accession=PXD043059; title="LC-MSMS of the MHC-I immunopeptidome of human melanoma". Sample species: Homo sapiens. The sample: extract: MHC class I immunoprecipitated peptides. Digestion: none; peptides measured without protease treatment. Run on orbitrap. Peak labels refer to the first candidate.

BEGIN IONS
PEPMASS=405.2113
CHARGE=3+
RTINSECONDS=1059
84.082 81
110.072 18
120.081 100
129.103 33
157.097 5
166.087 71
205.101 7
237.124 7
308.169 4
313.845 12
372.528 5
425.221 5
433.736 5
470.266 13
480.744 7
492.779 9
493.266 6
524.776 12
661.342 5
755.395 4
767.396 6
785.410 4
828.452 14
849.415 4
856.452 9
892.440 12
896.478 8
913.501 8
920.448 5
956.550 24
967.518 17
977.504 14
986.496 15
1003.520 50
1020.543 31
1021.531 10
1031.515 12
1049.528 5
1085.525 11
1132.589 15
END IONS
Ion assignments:
166.087  y1 +F
237.124  y2 +A
1085.525  y9
977.504  b8
524.776  b9++ +A
661.342  y6-CH4SO
1021.531  y9-CH4SO
913.501  b8-CH4SO
480.744  b8-NH3++
1031.515  b9-NH3
84.082  immonium K-NH3
120.081  immonium F
Hits:
1. KTMKM[Oxidation]RGQAF (tentative, 50%)
2. KTM[Oxidation]KMRGQAF (tentative, 40%)
The peaks do not settle the modification site.
Neutral mass: 1212.612 Da